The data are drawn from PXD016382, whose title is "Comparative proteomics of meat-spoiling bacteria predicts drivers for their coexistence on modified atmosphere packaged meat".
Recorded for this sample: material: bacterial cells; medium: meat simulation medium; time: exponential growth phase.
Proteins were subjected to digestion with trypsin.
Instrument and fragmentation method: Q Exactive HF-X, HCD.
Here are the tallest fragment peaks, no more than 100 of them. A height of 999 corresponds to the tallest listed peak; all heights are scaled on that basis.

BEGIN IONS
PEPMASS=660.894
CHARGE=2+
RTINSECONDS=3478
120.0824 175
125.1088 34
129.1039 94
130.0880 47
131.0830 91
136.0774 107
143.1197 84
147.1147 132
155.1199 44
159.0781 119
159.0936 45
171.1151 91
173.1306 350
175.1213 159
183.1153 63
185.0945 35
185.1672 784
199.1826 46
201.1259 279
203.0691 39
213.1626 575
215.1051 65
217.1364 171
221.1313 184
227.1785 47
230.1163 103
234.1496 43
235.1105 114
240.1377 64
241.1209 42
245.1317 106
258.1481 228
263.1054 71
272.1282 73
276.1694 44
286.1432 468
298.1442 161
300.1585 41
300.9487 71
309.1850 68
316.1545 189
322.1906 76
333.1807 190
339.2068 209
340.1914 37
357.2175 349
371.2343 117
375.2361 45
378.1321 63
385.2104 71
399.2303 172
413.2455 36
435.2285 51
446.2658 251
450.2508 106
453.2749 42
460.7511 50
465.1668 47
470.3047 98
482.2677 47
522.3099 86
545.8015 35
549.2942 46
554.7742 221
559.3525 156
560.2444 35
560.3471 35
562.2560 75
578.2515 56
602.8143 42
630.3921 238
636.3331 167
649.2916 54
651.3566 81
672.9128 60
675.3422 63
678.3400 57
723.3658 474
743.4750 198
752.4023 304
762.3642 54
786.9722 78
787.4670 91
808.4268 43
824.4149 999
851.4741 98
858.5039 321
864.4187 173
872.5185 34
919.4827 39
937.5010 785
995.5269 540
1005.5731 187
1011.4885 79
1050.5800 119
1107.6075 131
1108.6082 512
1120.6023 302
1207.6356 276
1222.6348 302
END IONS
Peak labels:
ion	m/z
imm F	120.08
y(1)	175.12
a(2)	185.17
b(2)	213.16
internal IGS-H2O	240.14
internal IGS	258.15
y(2)	276.17
internal VIGS	357.22
y(3)	375.24
y(8)-H2O^2+	460.75
b(5)	470.30
y(4)	522.31
y(10)-H2O^2+	545.80
y(5)	651.36
y(6)	752.40
y(7)	851.47
y(9)	995.53
y(10)	1108.61
Putative peptide: LVIGSVTEFVTR - 0.90
Mods: none; Elemental formula: C60H101N15O18; Monoisotopic mass: 1319.7449 Da
Likely co-fragmented peptide: LSDFDLAILGEK (2+, m/z 660.86): y(1) 147.11, b(2) 201.13, b(3) 316.15, y(3) 333.18, y(4) 446.27, y(5) 559.35, b(5) 578.25, y(6) 630.39, y(7) 743.48, y(8) 858.50, y(9) 1005.57, y(10) 1120.60, y(11) 1207.64